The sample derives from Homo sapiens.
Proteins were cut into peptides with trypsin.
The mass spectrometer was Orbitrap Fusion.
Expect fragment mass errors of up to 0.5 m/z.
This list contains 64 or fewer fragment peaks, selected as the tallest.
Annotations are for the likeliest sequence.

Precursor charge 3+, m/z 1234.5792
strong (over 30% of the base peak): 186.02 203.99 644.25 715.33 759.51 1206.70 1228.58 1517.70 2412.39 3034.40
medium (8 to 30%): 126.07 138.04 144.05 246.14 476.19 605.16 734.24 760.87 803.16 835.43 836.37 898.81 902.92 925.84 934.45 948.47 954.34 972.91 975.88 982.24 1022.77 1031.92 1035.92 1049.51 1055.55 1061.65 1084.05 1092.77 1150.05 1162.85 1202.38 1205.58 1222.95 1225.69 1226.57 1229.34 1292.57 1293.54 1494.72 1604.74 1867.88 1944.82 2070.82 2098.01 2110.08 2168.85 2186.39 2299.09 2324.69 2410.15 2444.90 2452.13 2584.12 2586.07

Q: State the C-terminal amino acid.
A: Lysine, written K.

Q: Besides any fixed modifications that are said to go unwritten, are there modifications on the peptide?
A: Yes. On the peptide: oxidation on M10.

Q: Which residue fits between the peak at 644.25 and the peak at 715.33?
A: Peak-to-peak difference 71.08; matches alanine (A), residue mass 71.04.

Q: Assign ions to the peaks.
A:
246.14 → y2+
476.19 → y4+
605.16 → y5+
734.24 → y6+
835.43 → y7+
948.47 → y8+
1061.65 → y9+
1205.58 → y11+
1292.57 → y12+
1517.70 → y14+
759.51 → y14++
1604.74 → y15+
803.16 → y15++
982.24 → y18++
2110.08 → y19+
1055.55 → y19++
644.25 → b6+
715.33 → b7+
1867.88 → b18+
934.45 → b18++
2098.01 → b20+
1049.51 → b20++
1092.77 → b21++
2410.15 → b23+
972.91 → y18-H2O++
975.88 → b19-H2O++
1084.05 → b21-H2O++
1293.54 → a13+
925.84 → b18-NH3++ or b18-H2O++
1162.85 → y21++ or y33+++
1228.58 → precursor-H2O+++
836.37 → y7+ iso1

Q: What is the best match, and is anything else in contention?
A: TDGKELAGTM(ox)DGEGTLFQTESPQSGSILTEETEVK
Probability correct: 0.99

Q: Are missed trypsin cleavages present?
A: The peptide has 1, after K4.